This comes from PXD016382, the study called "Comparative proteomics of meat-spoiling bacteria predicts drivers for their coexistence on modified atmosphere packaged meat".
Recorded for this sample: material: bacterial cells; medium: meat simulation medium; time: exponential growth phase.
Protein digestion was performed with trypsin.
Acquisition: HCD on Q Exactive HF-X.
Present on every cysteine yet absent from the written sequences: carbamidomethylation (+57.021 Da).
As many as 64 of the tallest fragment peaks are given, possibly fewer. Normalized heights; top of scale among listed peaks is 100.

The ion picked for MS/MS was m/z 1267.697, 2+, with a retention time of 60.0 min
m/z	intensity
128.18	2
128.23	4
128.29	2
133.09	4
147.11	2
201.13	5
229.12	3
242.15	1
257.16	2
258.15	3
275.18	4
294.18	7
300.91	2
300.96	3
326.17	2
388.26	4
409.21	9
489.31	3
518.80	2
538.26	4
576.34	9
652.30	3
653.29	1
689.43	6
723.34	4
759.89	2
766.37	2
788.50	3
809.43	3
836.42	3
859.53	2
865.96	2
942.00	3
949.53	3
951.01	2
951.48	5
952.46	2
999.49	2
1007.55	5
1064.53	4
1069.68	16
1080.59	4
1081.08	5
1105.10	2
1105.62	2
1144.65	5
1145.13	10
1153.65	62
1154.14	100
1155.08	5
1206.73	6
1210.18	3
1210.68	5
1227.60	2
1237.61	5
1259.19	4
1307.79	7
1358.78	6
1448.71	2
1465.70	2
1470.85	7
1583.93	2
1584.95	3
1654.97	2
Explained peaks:
* 147.11 = y1 +K
* 275.18 = y2 +Q
* 388.26 = y3 +L
* 489.31 = y4 +T
* 576.34 = y5 +S
* 689.43 = y6 +I
* 788.50 = y7 +V
* 859.53 = y8 +A
* 1069.68 = y10 +PL
* 1206.73 = y11 +H
* 1307.79 = y12 +T
* 1470.85 = y13 +Y
* 1583.93 = y14 +L
* 1654.97 = y15 +A
* 949.53 = y17++ +EN
* 1105.10 = y20++ +PVD
* 1153.65 = y21++ +P
* 1210.18 = y22++ +I
* 229.12 = b2 +DI
* 326.17 = b3 +P
* 766.37 = b7
* 1064.53 = b10 +NAL
* 1227.60 = b11 +Y
* 1465.70 = b13 +TH
* 257.16 = y2-H2O
* 258.15 = y2-NH3
* 1144.65 = y21-H2O++
* 1145.13 = y21-NH3++
* 1448.71 = b13-NH3
* 201.13 = a2
* 1259.19 = p-NH3++
* 294.18 = int PPV
* 409.21 = int PPVD
* 538.26 = int PPVDE
* 652.30 = int PPVDEN
* 1210.68 = y22++ iso1
* 1584.95 = y14 iso1
Best candidate: DIPPVDENALYTHPLAVISTLQK
Assignment confidence: 99%
Modifications: none | Formula: C115H184N28O36 | Matched intensity: 54% | Cleavages seen: 19 of 22 | Observed mass: 2533.379 Da